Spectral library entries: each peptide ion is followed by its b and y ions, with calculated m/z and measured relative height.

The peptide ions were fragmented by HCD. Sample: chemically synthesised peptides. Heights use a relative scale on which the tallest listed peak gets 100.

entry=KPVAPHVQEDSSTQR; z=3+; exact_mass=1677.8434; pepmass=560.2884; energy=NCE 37
mass	height	ion
175.119	16	y1
226.155	5	b2
303.178	4	y2
315.690	24	b6^2+
325.223	3	b3
365.224	7	b7^2+
396.261	12	b4
404.225	5	y3
429.253	2	b8^2+
491.257	11	y4
493.313	12	b5
493.775	1	b9^2+
525.247	2	y9^2+
551.288	1	b10^2+
578.289	60	y5
593.776	68	y10^2+
630.372	18	b6
642.302	100	y11^2+
677.821	32	y12^2+
693.316	34	y6
727.355	12	y13^2+
775.882	35	y14^2+
822.359	50	y7
950.417	85	y8
1049.486	57	y9
1186.545	16	y10
1283.597	26	y11
1354.635	6	y12

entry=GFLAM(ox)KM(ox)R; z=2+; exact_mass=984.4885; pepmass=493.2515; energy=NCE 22
mass	height	ion
175.119	10	y1
205.097	34	b2
318.181	38	b3
322.154	14	y2
334.665	27	y5^2+
389.218	15	b4
391.207	100	y6^2+
450.249	14	y3
464.741	10	y7^2+
536.254	8	b5
597.285	29	y4
664.349	2	b6
668.322	80	y5
781.406	37	y6
811.384	7	b7

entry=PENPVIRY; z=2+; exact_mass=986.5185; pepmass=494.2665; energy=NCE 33
mass	height	ion
182.081	5	y1
227.103	71	b2
324.197	10	y5^2+
338.182	8	y2
341.146	35	b3
381.219	2	y6^2+
403.730	3	b7^2+
438.198	2	b4
451.266	9	y3
537.267	2	b5
550.335	8	y4
647.388	100	y5
761.430	89	y6
890.473	44	y7

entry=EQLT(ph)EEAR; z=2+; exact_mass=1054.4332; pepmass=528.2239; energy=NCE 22
mass	height	ion
175.119	34	y1
246.156	54	y2
258.108	60	b2
371.193	12	b3
375.199	73	y3
399.673	53	y6^2+
463.703	10	y7^2+
504.241	53	y4
685.255	100	y5
798.339	81	y6

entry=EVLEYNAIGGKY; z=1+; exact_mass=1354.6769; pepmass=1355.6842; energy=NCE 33
mass	height	ion
229.118	26	b2
310.176	15	y2
342.202	36	b3
367.198	12	y3
424.219	56	y4
471.245	61	b4
537.303	53	y5
608.340	58	y6
634.308	22	b5
722.383	49	y7
748.351	25	b6
819.388	100	b7
885.446	47	y8
932.472	14	b8
989.494	4	b9
1014.489	18	y9
1127.573	13	y10
1174.610	4	b11

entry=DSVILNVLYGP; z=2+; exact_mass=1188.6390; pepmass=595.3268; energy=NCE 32
mass	height	ion
116.071	65	y1
173.092	100	y2
203.066	8	b2
302.135	24	b3
336.155	21	y3
415.219	19	b4
449.239	5	y4
528.303	5	b5
548.308	2	y5
642.346	6	b6
741.414	17	b7
854.498	3	b8

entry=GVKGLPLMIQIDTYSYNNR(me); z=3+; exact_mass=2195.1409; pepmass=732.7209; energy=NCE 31
mass	height	ion
189.135	9	y1
398.741	13	b8^2+
417.220	14	y3
455.298	32	b5
580.284	27	y4
665.434	38	b7
667.316	81	y5
796.475	82	b8
830.379	50	y6
909.559	27	b9
931.427	50	y7
947.493	3	b17^2+
1037.618	27	b10
1046.454	100	y8
1159.538	49	y9
1287.596	17	y10

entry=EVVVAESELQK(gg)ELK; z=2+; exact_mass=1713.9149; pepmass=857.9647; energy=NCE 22
mass	height	ion
147.113	20	y1
229.118	30	b2
260.197	16	y2
328.187	58	b3
389.239	19	y3
427.255	41	b4
498.292	34	b5
609.322	10	y9^2+
627.335	26	b6
631.377	28	y4
644.841	14	y10^2+
694.375	53	y11^2+
714.367	10	b7
728.370	6	b12^2+
743.909	57	y12^2+
759.436	28	y5
784.912	6	b13^2+
843.409	11	b8
872.520	29	y6
956.494	17	b9
1001.563	24	y7
1084.552	10	b10
1088.595	69	y8
1217.637	68	y9
1288.674	100	y10
1326.690	12	b11
1387.743	29	y11
1455.733	5	b12
1486.811	9	y12
1568.817	14	b13

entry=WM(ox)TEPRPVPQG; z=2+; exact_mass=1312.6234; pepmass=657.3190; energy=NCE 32
mass	height	ion
204.098	8	y2
301.151	70	y3
334.122	22	b2
507.247	5	b8^2+
750.426	100	y7
879.468	17	y8
980.516	100	y9
1013.487	30	b8
1127.551	11	y10

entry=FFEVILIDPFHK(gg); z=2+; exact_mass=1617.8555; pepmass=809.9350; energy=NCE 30
mass	height	ion
261.156	7	y1
295.144	52	b2
398.215	23	y2
424.187	79	b3
523.255	51	b4
545.283	5	y3
636.339	28	b5
642.336	92	y4
749.423	16	b6
757.363	60	y5
870.447	73	y6
983.531	100	y7
1096.615	80	y8
1195.683	25	y9
1324.726	20	y10